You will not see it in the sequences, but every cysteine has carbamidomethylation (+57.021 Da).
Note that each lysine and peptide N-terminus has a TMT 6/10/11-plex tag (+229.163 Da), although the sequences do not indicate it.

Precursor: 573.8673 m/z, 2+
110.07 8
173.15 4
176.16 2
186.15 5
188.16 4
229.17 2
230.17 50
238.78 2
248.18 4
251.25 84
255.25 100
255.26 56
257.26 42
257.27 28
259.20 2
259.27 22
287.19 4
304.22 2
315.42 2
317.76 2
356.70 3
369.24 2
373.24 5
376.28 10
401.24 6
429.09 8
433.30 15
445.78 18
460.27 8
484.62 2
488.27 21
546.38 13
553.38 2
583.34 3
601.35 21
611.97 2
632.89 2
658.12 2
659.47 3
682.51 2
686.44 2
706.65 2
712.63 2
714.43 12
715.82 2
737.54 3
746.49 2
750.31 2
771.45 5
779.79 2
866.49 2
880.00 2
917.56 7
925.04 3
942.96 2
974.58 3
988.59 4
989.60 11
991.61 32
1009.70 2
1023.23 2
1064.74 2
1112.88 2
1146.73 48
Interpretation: GNSLLGK
Probability: 99%
Monoisotopic mass: 1145.7174 Da | Precursor mass error: +2.3 ppm | Source protein: phosphoenolpyruvate carboxykinase (GTP) (A0A3Q2FEZ2) | Residues: 246-252 | Protein's organism: Cyprinodon variegatus
What each peak is: {"376.28": "y1", "433.30": "y2", "546.38": "y3", "659.47": "y4", "746.49": "y5", "287.19": "b1", "401.24": "b2", "488.27": "b3", "601.35": "b4", "714.43": "b5", "771.45": "b6", "583.34": "b4-H2O", "259.20": "a1", "373.24": "a2", "460.27": "a3", "686.44": "a5", "1146.73": "parent", "230.17": "whole tag"}

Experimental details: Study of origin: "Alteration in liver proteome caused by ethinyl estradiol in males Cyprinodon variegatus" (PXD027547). The specimen is from Cyprinodon variegatus. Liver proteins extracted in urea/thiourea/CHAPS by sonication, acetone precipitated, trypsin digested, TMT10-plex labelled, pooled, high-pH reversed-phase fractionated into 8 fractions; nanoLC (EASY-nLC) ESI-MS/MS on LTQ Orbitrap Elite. Recorded for this sample: run type: fraction series; material: liver; sex: male; TMT mix: 5 ethinyl estradiol 100 ng/L pools and 5 solvent control (DMSO) pools; time: 7 days exposure. Proteins were proteolysed with trypsin. Mass spectrometer used: LTQ Orbitrap Elite.